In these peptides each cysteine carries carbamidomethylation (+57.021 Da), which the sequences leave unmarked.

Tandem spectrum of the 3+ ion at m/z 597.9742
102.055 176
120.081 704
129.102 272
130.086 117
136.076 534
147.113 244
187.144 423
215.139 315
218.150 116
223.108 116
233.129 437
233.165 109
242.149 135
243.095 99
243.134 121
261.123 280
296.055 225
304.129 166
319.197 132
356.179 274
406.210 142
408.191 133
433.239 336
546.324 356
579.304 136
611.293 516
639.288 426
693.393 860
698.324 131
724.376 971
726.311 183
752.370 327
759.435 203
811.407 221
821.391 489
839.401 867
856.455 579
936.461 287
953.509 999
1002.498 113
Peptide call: FDRGYISPYFINTAK, confident, 99%
PTMs: none
Formula: C85H122N20O23
Calculated mass: 1790.8992 Da
Mass error: +0.9 ppm
Intensity explained: 77%
Bonds covered: 10 of 14
Observed mass: 1790.901 Da
Stretches of unproven order: F1-Y5
Fragment ions:
- y1 +K, 147.113
- y2 +A, 218.150
- y3 +T, 319.197
- y4 +N, 433.239
- y5 +I, 546.324
- y6 +F, 693.393
- y7 +Y, 856.455
- y8 +P, 953.509
- b5, 639.288
- b6 +I, 752.370
- b7 +S, 839.401
- b8 +P, 936.461
- y1-18, 129.102
- y1-17, 130.086
- b7-18, 821.391
- a5, 611.293
- a6, 724.376
- a7, 811.407
- int. PY-28, 233.129
- int. PY, 261.123
- int. PYF, 408.191
- imm(F), 120.081
- imm(Y), 136.076

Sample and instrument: Source organism: Danio rerio. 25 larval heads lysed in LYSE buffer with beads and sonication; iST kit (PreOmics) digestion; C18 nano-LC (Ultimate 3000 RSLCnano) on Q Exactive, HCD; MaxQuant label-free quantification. Sample details: material: larval heads. The peptides result from digestion with trypsin. Which instrument? Q Exactive. Fragment peaks have been charge-reduced to 1+ wherever their charge could be determined.